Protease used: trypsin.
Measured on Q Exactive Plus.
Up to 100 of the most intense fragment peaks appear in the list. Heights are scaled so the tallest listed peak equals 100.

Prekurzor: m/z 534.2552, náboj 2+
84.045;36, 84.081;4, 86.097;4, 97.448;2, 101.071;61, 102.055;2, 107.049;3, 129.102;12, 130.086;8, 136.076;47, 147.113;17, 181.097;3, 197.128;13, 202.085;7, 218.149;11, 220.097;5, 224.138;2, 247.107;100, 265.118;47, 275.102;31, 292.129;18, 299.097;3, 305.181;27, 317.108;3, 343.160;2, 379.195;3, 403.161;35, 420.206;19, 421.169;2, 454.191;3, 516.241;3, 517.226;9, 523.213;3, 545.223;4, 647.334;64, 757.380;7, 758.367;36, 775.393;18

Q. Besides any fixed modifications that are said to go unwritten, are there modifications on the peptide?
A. Negative.

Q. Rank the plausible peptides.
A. EYQLNDSAK (confidence 99%)

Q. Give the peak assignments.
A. imm E-H2O 84.045 | imm K-NH3 84.081 | imm L/I 86.097 | imm Q 101.071 | a(1) 102.055 | y(1)-H2O 129.102 | y(1)-NH3 130.086 | imm Y 136.076 | y(1) 147.113 | y(2) 218.149 | a(2) 265.118 | b(2)-H2O 275.102 | int(YQ) 292.129 | int(NDS-H2O) 299.097 | y(3) 305.181 | int(NDS) 317.108 | int(LND) 343.160 | y(7)-H2O 2+ 379.195 | b(3)-H2O 403.161 | y(4) 420.206 | b(3) 421.169 | b(4)-H2O 516.241 | b(4)-NH3 517.226 | y(6) 647.334 | y(7)-H2O 757.380 | y(7)-NH3 758.367 | y(7) 775.393

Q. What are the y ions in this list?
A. y1, y2, y3, y4, y6 and y7.